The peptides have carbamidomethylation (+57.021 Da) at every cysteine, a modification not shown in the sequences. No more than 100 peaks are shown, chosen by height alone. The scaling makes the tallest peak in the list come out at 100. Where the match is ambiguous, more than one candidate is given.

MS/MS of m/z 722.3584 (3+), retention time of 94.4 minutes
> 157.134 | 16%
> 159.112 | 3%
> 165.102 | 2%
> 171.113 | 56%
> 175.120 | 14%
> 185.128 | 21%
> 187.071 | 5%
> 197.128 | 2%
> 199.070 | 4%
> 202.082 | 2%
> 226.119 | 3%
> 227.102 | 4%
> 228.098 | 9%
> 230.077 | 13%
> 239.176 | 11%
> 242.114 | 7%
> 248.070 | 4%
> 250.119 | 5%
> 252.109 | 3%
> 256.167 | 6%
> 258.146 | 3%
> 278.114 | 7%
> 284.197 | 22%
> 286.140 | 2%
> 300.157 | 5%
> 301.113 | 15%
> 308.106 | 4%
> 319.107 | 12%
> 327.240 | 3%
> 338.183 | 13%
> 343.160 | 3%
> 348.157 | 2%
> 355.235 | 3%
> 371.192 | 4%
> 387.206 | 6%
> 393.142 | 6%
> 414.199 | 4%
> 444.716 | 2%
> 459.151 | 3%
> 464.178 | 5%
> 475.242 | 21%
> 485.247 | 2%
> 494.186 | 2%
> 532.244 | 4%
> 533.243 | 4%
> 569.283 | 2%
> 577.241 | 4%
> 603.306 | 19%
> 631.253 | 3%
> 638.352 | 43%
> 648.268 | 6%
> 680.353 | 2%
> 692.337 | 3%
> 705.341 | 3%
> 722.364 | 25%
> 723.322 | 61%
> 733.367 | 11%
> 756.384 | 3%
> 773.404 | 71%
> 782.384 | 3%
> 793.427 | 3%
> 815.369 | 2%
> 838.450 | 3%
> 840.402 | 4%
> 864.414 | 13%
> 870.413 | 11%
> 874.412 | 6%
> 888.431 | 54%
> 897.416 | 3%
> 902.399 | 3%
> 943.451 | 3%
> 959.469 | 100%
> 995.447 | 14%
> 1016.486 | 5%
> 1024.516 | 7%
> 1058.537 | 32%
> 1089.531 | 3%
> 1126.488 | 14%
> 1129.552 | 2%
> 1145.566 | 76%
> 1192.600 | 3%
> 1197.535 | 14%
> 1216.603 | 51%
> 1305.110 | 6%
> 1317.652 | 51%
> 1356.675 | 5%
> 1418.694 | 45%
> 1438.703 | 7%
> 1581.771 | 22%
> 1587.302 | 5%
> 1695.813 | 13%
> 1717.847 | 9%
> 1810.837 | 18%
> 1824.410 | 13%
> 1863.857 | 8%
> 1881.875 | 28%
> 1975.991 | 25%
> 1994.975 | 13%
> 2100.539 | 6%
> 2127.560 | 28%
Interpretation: VALADNYTTASVADGLQHYR [near certain]
Modified residues: none; Chemical formula: C94H145N27O32; Monoisotopic mass: 2164.0549 Da; Precursor mass error: -0.7 ppm; Intensity explained: 68%; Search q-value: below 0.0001; Protein: E3 ubiquitin/ISG15 ligase TRIM25 (Trim25, Q6P7B3); Position in protein: 484-503; Species: Rattus norvegicus
Fragment ions: 157.134: internal AL-CO; 171.113: b2; 175.120: y1; 185.128: internal AL; 187.071: internal AD; 202.082: internal DN-CO; 230.077: internal DN; 250.119: internal NY-CO; 256.167: internal ALA; 258.146: internal ASV; 278.114: internal NY; 284.197: b3; 286.140: internal VAD; 300.157: internal LAD; 301.113: internal ADN; 327.240: a4; 338.183: y2; 343.160: internal VADG; 355.235: b4; 371.192: internal ALAD; 387.206: y6²⁺; 393.142: internal DNY; 414.199: internal LADN; 444.716: y7²⁺; 464.178: internal ADNY; 475.242: y3; 494.186: internal DNYT; 603.306: y4; 722.364: parent³⁺; 756.384: y6-NH3; 773.404: y6; 782.384: y14-H2O²⁺; 870.413: y7-H2O; 888.431: y7; 897.416: y16-NH3²⁺; 959.469: y8; 1058.537: y9; 1089.531: b11-H2O; 1145.566: y10; 1216.603: y11; 1317.652: y12; 1418.694: y13; 1581.771: y14; 1695.813: y15; 1810.837: y16; 1863.857: y17-H2O; 1881.875: y17; 1994.975: y18

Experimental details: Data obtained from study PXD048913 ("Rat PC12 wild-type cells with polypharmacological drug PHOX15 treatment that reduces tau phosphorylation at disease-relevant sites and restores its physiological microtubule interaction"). The sample derives from Rattus norvegicus. The proteins were cleaved with trypsin. Source instrument: Q Exactive.